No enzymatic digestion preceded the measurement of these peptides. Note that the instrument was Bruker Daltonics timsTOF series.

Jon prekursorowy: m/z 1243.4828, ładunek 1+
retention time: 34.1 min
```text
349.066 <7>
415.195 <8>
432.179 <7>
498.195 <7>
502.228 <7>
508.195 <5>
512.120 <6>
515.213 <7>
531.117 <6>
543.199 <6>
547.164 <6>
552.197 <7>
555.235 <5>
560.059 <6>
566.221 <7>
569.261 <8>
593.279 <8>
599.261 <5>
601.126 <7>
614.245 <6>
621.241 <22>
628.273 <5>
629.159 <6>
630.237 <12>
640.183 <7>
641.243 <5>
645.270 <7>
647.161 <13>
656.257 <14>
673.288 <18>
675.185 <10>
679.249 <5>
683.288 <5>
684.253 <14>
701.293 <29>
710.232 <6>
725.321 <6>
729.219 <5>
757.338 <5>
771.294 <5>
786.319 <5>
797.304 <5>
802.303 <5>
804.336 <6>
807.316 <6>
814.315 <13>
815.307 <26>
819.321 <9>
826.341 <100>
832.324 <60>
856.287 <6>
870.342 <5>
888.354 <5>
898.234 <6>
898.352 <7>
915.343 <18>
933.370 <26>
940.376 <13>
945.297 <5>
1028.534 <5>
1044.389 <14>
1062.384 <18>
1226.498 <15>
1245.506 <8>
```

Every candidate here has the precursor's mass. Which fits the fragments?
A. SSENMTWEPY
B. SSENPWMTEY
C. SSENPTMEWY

Option B: SSENPWMTEY. Compare the matched b and y ions: 3 for A, 8 for B and 4 for C.

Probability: 99%
Explained peaks:
| m/z | ion |
|---|---|
| 498.195 | b5-NH3 |
| 515.213 | b5 |
| 543.199 | y4 |
| 645.270 | int(PWMTE) |
| 673.288 | a6 |
| 683.288 | b6-H2O |
| 684.253 | b6-NH3 |
| 701.293 | b6 |
| 804.336 | a7 |
| 814.315 | b7-H2O |
| 815.307 | b7-NH3 |
| 826.341 | y6 |
| 832.324 | b7 |
| 915.343 | b8-H2O |
| 933.370 | b8 |
| 940.376 | y7 |
| 1044.389 | b9-H2O |
| 1062.384 | b9 |
| 1226.498 | prec-NH3 |